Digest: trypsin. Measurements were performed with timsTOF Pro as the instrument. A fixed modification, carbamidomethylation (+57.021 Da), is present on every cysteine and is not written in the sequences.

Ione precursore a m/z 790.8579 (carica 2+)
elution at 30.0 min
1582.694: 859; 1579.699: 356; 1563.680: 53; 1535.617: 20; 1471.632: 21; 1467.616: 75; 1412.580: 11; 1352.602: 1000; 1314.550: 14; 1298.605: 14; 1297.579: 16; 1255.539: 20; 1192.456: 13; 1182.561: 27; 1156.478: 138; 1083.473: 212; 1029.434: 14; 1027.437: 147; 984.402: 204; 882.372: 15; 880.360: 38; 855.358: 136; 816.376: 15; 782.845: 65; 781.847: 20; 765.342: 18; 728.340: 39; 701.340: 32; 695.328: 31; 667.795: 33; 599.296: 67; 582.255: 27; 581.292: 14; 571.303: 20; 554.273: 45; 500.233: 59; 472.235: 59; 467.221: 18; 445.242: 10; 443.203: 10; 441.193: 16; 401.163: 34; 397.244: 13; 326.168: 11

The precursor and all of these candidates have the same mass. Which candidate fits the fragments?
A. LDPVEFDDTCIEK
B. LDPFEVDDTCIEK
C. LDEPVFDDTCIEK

Candidate A.

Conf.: confident, 99%
Fragment matches:
- 1352.602: y11
- 1027.437: y8
- 1156.478: y9
- 1467.616: y12
- 554.273: b5
- 880.360: y7
- 667.795: y11-H2O²⁺
- 701.340: b6
- 781.847: p-H2O²⁺
- 1255.539: y10
- 765.342: y6
- 441.193: int DPVE
- 816.376: b7
- 1192.456: b10
- 326.168: b3
Probable co-eluting peptide: LGDDVVECLDYER, 2+, precursor 791.85. Ions: b4 401.163, y3 467.221, b5 500.233, b6 599.296, y5 695.328, b7 728.340, y6 855.358, y7 984.402, y8 1083.473, y11 1412.580